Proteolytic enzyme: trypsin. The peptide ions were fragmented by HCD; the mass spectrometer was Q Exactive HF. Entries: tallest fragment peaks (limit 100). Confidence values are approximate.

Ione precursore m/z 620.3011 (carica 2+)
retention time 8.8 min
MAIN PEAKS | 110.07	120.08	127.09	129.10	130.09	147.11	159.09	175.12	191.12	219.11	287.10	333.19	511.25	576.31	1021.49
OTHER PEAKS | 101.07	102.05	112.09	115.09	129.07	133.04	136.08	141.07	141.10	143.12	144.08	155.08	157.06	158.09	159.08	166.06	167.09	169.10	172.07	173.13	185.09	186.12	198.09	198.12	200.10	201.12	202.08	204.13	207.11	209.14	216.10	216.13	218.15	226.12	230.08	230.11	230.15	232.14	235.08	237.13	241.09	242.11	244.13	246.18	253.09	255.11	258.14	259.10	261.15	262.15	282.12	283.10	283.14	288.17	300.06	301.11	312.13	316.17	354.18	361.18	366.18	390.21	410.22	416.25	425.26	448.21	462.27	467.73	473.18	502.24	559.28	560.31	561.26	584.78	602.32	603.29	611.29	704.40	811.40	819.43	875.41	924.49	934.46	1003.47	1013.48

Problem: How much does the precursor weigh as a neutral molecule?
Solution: The calculation (m/z − 1.00728) × 2 returns 1238.588 Da.

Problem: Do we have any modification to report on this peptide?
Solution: None.

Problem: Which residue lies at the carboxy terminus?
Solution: Arginine, R.

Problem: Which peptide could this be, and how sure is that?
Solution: AFSDDKNTVSR (0.99)

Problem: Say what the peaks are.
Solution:
112.09	immonium R-NH3
120.08	immonium F
158.09	y1-NH3+
175.12	y1+
191.12	a2+
219.11	b2+
262.15	y2+
410.22	y7++
462.27	y4+
467.73	y8++
502.24	y9-H2O++
511.25	y9++
559.28	y5-NH3+
576.31	y5+
584.78	y10++
611.29	precursor-H2O++
704.40	y6+
819.43	y7+
934.46	y8+
1003.47	y9-H2O+
1021.49	y9+